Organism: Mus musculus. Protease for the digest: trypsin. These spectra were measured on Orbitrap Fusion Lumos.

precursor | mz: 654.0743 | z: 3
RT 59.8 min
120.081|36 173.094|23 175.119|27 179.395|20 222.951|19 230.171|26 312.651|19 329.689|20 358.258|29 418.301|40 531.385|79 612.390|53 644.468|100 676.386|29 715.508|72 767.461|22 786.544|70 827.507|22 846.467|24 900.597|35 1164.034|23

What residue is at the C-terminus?
Arginine (R)

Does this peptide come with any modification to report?
Yes: a TMTpro tag on the N-terminus and oxidation on M14.

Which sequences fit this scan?
[TMTpro]-LLLAANVATLGLLM[Oxidation]AR
Assignment confidence: very strong, 99%
Other possibilities: -

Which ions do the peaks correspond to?
173.094 = AT internal, 175.119 = y1, 418.301 = b1, 531.385 = b2, 612.390 = y6-CH4SO, 644.468 = b3, 676.386 = y6, 715.508 = b4, 786.544 = b5, 900.597 = b6

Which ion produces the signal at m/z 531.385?
The ion at m/z 531.385 is b2, corresponding to the first 2 residues (LL), charge 1+.

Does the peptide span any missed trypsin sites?
Zero missed sites.

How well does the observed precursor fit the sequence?
+6.9 ppm, based on a calculated m/z of 654.0698.